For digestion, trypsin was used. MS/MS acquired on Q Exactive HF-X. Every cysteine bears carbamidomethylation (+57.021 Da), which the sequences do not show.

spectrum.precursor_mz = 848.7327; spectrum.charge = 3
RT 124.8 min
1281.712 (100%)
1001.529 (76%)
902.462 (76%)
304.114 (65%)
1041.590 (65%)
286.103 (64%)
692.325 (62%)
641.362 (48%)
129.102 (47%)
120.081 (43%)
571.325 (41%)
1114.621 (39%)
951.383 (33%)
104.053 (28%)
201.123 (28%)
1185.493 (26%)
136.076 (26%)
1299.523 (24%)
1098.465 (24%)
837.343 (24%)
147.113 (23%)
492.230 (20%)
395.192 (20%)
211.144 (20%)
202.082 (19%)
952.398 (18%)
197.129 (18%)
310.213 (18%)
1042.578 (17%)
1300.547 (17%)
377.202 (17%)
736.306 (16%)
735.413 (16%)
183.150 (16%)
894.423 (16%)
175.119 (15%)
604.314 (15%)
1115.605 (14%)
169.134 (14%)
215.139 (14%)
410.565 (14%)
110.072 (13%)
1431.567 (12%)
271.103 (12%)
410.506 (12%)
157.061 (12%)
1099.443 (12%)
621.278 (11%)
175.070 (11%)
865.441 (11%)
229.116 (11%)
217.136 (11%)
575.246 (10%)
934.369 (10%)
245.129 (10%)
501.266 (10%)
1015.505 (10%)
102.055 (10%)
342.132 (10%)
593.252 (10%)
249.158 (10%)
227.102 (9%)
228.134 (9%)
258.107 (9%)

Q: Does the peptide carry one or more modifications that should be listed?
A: Modifications to report: none.

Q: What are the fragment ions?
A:
147.113 y1
377.202 y3
492.230 y4
621.278 y5
736.306 y6
837.343 y7
951.383 y8
1098.465 y9
1185.493 y10
1299.523 y11
593.252 b5
692.325 b6
395.192 b7 2+
902.462 b8
1001.529 b9
501.266 b9 2+
1114.621 b10
129.102 y1-H2O
934.369 y8-NH3
575.246 b5-H2O
169.134 internal-VP-CO
183.150 internal-PL-CO
197.129 internal-VP
202.082 internal-NS
211.144 internal-PL
217.136 internal-LM-CO
245.129 internal-LM
310.213 internal-VPL
102.055 E immonium
104.053 M immonium
120.081 F immonium
136.076 Y immonium

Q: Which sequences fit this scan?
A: KYDADVPLVLMNSFNTDEDTEK
Confidence in the match: 0.99

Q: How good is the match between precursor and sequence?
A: Against the calculated m/z of 848.7319, the error is +1.0 ppm.

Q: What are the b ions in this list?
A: b5, b6, b7, b8, b9 and b10.